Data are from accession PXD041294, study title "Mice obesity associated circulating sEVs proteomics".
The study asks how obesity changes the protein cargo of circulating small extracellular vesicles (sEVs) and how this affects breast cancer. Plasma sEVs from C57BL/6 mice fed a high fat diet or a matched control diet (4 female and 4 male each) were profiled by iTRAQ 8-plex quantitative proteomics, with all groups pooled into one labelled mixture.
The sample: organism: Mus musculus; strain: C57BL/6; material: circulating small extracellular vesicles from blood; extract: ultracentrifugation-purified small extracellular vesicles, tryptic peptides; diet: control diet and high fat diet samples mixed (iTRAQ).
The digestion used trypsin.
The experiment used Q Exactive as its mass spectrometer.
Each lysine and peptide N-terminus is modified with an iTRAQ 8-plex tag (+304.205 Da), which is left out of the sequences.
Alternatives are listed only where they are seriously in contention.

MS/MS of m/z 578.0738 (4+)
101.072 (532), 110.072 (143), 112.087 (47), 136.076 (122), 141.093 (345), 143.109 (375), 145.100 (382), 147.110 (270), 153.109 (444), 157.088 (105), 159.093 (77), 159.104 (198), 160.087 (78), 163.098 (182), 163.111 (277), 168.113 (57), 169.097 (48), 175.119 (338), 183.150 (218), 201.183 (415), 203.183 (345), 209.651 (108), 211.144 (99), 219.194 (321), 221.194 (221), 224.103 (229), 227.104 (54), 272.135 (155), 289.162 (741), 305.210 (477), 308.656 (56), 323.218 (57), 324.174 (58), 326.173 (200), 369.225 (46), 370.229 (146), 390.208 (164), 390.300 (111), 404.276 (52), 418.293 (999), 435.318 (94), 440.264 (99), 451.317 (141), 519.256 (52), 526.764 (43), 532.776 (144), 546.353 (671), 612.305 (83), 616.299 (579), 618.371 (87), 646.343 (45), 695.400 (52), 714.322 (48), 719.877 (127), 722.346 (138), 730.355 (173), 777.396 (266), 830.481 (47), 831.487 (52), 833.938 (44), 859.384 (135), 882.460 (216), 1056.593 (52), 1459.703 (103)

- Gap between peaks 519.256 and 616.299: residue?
  Difference 97.043, in line with proline (P) (residue mass 97.053).

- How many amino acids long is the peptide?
  It has 14 residues.

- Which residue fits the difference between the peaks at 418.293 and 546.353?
  Here the gap is 128.060, a match for glutamine (Q) with its residue mass of 128.059.

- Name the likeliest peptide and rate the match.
  LQPLDFKENPEQSR (0.99)

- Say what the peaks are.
  418.29 → b1
546.35 → b2
616.30 → y5
101.07 → imm. Q
305.21 → cleaved tag
175.12 → y1
777.40 → y10 2+
882.46 → y12 2+
326.17 → int. PLD
730.36 → y6
390.21 → y3
859.38 → y7
719.88 → y9 2+
390.30 → a1
308.66 → y5 2+
695.40 → int. DFK
519.26 → y4
112.09 → imm. R-NH3
646.34 → y8 2+
833.94 → y11 2+

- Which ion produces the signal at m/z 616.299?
  The peak at m/z 616.299 is assigned to y5, which represents the last 5 residues (PEQSR), charge 1+.

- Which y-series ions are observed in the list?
  y1, y3, y4, y5, y6, y7, y8, y9, y10, y11 and y12.

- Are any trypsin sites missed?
  missed=1; after K7.

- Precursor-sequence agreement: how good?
  Calculated m/z 578.0732 implies an error of +1.0 ppm.